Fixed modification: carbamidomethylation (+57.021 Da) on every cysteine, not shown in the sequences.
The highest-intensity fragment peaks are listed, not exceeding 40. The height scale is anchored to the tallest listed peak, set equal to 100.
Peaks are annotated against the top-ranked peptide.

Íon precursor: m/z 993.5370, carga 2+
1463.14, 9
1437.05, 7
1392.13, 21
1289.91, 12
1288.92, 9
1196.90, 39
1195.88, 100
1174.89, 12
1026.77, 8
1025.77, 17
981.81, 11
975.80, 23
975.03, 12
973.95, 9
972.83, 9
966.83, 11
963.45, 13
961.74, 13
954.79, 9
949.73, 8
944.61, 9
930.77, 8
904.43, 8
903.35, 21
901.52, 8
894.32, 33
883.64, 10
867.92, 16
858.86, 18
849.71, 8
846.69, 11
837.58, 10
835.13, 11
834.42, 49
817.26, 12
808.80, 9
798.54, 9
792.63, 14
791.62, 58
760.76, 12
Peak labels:
- 791.62: y8
- 961.74: y10
- 883.64: b9
- 954.79: b10
- 1025.77: b11
- 1195.88: b13
- 760.76: b17²⁺
- 817.26: b18²⁺
- 903.35: b20²⁺
- 894.32: b20-H2O²⁺
- 792.63: y8 M+1
- 1026.77: b11 M+1
- 1196.90: b13 M+1
Proposed peptide: RPSGVSAVEAAGLPVAGLTAY (secure)
Formula: C88H144N24O28
Monoisotopic mass: 1985.0582 Da
Explained intensity: 50%
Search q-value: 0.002
Source protein: Enoyl reductase (ER) domain-containing protein (SELMODRAFT_99539, D8RRB4)
Location: 115-135
Protein's organism: Selaginella moellendorffii
Neutral mass: 1985.059 Da
Stretches of unproven order: R1-E9, G12-L13, P14-G17, T19-A20

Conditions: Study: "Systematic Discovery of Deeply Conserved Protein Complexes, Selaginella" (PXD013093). organism=Selaginella moellendorffii. Sample conditions: run type: fraction series; material: green tissue; extract: native protein extract, size exclusion chromatography; fraction: SEC fraction 30. The proteins were cleaved with trypsin. Instrument used: Orbitrap Fusion Lumos. Fragment masses are of low resolution, good to about 0.5 m/z.